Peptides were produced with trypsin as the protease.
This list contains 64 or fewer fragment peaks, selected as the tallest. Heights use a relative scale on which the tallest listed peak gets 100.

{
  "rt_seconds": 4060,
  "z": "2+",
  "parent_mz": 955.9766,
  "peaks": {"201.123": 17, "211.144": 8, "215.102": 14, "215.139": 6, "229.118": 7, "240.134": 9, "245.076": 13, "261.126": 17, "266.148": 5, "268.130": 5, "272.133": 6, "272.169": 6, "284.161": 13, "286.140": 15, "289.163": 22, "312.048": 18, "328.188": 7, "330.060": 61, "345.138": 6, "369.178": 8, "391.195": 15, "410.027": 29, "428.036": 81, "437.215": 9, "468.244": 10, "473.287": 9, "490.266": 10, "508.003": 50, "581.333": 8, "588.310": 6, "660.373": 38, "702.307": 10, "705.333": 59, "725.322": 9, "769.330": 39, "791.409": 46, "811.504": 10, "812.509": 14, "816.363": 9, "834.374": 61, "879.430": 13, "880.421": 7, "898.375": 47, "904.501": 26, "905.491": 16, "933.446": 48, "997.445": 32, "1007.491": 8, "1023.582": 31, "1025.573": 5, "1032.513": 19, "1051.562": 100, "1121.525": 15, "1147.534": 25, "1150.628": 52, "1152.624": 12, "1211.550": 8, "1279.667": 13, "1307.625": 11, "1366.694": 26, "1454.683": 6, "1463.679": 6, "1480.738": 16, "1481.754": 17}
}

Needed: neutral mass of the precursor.
First m/z − 1.00728, then × 2: 1909.939 Da.

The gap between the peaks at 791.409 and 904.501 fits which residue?
The gap amounts to 113.092; the matching residue is leucine or isoleucine (L/I) at residue mass 113.084.

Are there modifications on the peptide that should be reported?
No modifications to list.

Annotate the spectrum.
y3 391.195
y4 490.266
y6 660.373
y7 791.409
y8 904.501
y9 1051.562
y10 1150.628
y11 1279.667
y12 1366.694
y13 1480.738
b2 201.123
y2-H2O 272.133
b3-H2O 284.161
internal TEN 345.138
y13 13C 1481.754

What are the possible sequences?
1. VTTENSEVFLMGLVTDR: almost certain, 99%

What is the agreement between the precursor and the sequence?
The calculated m/z is 955.9800, so the error is -3.6 ppm.